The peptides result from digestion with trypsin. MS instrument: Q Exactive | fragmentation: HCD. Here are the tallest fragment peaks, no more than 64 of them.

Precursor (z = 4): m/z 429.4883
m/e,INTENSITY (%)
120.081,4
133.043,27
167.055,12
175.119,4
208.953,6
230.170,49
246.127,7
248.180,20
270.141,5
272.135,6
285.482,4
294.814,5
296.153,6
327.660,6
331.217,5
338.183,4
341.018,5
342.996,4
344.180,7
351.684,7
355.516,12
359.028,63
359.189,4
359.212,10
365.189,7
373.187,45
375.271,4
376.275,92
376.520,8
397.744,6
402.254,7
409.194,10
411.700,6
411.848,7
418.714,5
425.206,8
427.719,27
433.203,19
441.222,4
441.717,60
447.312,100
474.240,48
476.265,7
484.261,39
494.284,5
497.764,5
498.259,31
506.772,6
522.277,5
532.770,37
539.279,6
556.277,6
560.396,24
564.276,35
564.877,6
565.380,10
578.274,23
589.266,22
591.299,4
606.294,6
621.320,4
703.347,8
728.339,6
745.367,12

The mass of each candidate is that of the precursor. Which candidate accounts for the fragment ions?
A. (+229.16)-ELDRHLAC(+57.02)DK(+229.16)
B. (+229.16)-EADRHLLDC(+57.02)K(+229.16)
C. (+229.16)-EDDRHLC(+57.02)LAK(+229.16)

Select C ((+229.16)-EDDRHLC(+57.02)LAK(+229.16)).

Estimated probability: 99%
Fragment matches: immonium C(cam) (133.043), cleaved tag (230.170), DR internal (272.135), b5³⁺ (294.814), a1 (331.217), b1 (359.212), b4²⁺ (373.187), y1 (376.275), DRH internal (409.194), b5-NH3²⁺ (433.203), b5²⁺ (441.717), y2 (447.312), b2 (474.240), b6²⁺ (498.259), DRHL internal (522.277), y3 (560.396), b7²⁺ (578.274), b3 (589.266), b4-NH3 (728.339), b4 (745.367)